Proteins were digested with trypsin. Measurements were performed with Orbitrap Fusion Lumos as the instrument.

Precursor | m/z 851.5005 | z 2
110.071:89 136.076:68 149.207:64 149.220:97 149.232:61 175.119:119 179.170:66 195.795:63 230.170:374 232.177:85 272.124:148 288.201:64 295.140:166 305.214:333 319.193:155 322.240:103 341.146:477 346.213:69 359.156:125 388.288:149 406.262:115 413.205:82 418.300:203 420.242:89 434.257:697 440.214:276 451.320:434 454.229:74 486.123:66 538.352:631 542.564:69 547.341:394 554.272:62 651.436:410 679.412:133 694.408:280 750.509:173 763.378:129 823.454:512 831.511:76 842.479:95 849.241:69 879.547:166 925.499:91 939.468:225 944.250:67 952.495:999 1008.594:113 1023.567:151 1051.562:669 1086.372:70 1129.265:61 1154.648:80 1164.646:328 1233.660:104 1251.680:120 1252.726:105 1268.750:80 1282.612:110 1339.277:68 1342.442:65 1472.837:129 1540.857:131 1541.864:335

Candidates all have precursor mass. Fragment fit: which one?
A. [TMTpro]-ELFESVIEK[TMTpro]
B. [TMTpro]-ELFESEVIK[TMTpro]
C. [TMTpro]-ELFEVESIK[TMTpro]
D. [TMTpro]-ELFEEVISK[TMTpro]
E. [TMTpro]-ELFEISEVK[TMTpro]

Selected: D, [TMTpro]-ELFEEVISK[TMTpro]. b and y ions matched to peaks: 9 for A, 9 for B, 11 for C, 15 for D and 10 for E.

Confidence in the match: 0.99
Fragment assignments: 952.495 (b5), 434.257 (b1), 1051.562 (b6), 538.352 (y2), 823.454 (b4), 451.320 (y1), 651.436 (y3), 547.341 (b2), 305.214 (intact tag), 1164.646 (b7), 694.408 (b3), 750.509 (y4), 879.547 (y5), 1023.567 (a6), 1251.680 (b8), 406.262 (a1), 1008.594 (y6), 1233.660 (b8-18), 1268.750 (y8)